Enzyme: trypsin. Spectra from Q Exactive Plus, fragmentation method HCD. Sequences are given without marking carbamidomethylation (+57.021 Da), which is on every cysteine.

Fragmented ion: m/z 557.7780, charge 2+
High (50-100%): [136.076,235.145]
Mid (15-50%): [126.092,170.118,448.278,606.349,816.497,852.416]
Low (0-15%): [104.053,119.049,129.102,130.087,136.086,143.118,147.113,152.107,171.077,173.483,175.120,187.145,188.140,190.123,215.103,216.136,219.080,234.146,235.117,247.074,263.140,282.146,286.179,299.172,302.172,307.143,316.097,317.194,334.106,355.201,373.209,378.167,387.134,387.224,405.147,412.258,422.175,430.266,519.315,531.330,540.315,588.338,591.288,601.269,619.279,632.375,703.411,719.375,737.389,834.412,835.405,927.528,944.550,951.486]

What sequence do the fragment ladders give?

The precursor is at m/z 557.7780, its charge is 2+, and its neutral mass is 1113.541 Da.

y ladder from the C-terminus, baseline water + proton = 19.018:
y1 147.113: +128.095 = K
y2 234.146: +87.033 = S
y ion 448.278: +214.132 = a gap consistent with L/I + T
y ion 519.315: +71.037 = A
y ion 606.349: +87.034 = S
y ion 737.389: +131.040 = M
y ion 852.416: +115.027 = D
y ion 951.486: +99.070 = V
From the last y ion to the whole peptide (MH+): 163.06 = Y

b ions in order from the N-terminus, measured from a proton (1.007):
b2 263.140: +262.133 = a gap consistent with V + Y
b3 378.167: +115.027 = D

Together the steps give YVDMSA<gap 214.132>SK, with each open stretch written as its mass.

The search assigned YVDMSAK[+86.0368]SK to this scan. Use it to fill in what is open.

214.132 Da is K[+86.0368], whose residues add up to 214.132.
The whole peptide comes to 1113.538 Da, against 1113.541 measured.

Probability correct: 90%
Peak assignments:
imm. M 104.053
y1-H2O 129.102
y1-NH3 130.087
imm. Y 136.076
y1 147.113
internal-VD 215.103
y2-H2O 216.136
internal-MS 219.080
y2 234.146
a2 235.145
internal-DM 247.074
b2 263.140
internal-AK[+86.0368] 286.179
internal-K[+86.0368]S 302.172
internal-DMS-H2O 316.097
internal-DMS 334.106
internal-SAK[+86.0368]-H2O 355.201
internal-SAK[+86.0368] 373.209
b3 378.167
internal-DMSA 405.147
y3-H2O 430.266
y3 448.278
y4 519.315
y5-H2O 588.338
y5 606.349
y6-H2O 719.375
y6 737.389
y7-H2O 834.412
y7 852.416
y8 951.486